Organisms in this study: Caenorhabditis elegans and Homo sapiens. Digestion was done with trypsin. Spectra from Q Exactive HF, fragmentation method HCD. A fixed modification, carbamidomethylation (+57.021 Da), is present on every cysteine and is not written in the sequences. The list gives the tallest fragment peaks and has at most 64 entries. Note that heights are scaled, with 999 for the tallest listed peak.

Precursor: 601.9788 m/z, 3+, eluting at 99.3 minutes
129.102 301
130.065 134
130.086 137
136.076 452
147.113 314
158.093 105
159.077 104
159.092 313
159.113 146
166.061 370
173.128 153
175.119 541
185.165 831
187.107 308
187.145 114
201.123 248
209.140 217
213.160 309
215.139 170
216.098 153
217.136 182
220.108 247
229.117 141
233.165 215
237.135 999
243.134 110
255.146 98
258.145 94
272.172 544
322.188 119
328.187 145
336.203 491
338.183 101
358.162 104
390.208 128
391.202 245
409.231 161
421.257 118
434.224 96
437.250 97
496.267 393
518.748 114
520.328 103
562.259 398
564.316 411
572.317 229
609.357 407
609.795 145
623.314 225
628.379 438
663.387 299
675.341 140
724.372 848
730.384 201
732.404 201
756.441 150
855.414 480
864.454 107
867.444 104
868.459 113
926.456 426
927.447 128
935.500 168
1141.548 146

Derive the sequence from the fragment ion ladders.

Precursor record: m/z 601.9788 | charge 3+ | neutral mass 1802.915 Da.

y ions read from the C-terminal end; the starting point is water plus a proton (19.018):
y1 175.119: +156.101 = R
y2 272.172: +97.053 = P
y3 409.231: +137.059 = H
y4 496.267: +87.036 = S
y5 609.357: +113.090 = L/I
y6 724.372: +115.015 = D
y7 855.414: +131.042 = M
y8 926.456: +71.042 = A
y10 1141.548: +215.092 = a gap, perhaps N + T, or Q + S
Whole peptide (MH+) minus the last y ion: 662.37 = a gap (residues unknown)

b series (read from the N-terminus; start 1.007, a proton):
b2 237.135: +236.128 = a gap, perhaps H + V
b3 336.203: +99.068 = V
b5 564.316: +228.113 = a gap, perhaps D + L/I, or E + V, or M + P
b6 663.387: +99.071 = V

Sequence with mass gaps: [gap 236.128]V[gap 228.113]V[gap 215.092]AMDLSHPR. Any L could be I.

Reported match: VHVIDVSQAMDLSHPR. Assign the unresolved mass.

- VH: calculated 236.127, observed 236.128
- ID: calculated 228.111, observed 228.113
- SQ: calculated 215.091, observed 215.092
Peptide mass: 1802.910 Da (calculated).

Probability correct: 0.99
Peak assignments:
- y1 +R, 175.119
- y2 +P, 272.172
- y3 +H, 409.231
- y4 +S, 496.267
- y5 +L, 609.357
- y6 +D, 724.372
- y7 +M, 855.414
- y8 +A, 926.456
- y10 +SQ, 1141.548
- b2 +VH, 237.135
- b3 +V, 336.203
- b5 +ID, 564.316
- b6 +V, 663.387
- y1-NH3, 158.093
- y2-NH3, 255.146
- y9-H2O^2, 518.748
- b7-H2O, 732.404
- a2, 209.140
- internal VS-CO, 159.113
- internal LS-CO, 173.128
- internal VI-CO, 185.165
- internal VS, 187.107
- internal LS, 201.123
- internal VI, 213.160
- internal SQ, 216.098
- internal ID, 229.117
- internal VID, 328.187
- internal LSH, 338.183